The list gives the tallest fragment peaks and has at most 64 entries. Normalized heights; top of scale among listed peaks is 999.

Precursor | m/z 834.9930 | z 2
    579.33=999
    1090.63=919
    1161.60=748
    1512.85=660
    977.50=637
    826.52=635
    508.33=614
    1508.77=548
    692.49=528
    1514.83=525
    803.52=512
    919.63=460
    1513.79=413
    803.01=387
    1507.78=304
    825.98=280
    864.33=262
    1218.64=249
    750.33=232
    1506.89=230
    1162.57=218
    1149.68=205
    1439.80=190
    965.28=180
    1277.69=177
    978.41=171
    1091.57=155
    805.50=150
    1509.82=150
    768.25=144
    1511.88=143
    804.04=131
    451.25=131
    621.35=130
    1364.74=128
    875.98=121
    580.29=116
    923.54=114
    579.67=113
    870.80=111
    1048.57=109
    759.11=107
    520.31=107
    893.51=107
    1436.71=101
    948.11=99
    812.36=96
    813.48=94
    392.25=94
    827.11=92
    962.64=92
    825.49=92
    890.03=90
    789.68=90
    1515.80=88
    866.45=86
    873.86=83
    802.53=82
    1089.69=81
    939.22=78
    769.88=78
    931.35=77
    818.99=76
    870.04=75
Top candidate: [TMTpro]-SQTENLIAGK[TMTpro] (confidence 0.99)
Monoisotopic mass: 1667.9703 Da
Error: +0.7 ppm
Bonds covered: 9 of 9
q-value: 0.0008
Residues whose order the peaks leave open: none
Fragment assignments: 392.25 is b_1 | 451.25 is y_1 | 508.33 is y_2 | 520.31 is b_2 | 579.33 is y_3 | 621.35 is b_3 | 692.49 is y_4 | 750.33 is b_4 | 805.50 is y_5 | 825.98 is parent-H2O++ | 864.33 is b_5 | 919.63 is y_6 | 977.50 is b_6 | 978.41 is b_6 isotope | 1048.57 is y_7 | 1090.63 is b_7 | 1091.57 is b_7 isotope | 1149.68 is y_8 | 1161.60 is b_8 | 1162.57 is b_8 isotope | 1218.64 is b_9 | 1277.69 is y_9

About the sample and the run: In terms of species, the sample is from Macaca mulatta. Sample conditions: run type: fraction series; material: seminal fluid; mixed conditions: pre-THC, moderate THC, heavy THC and post-discontinuation samples plus pooled reference. Peptides were produced with trypsin as the protease. Which instrument? Orbitrap Fusion. The fragment scans are low resolution (about ±0.5 m/z).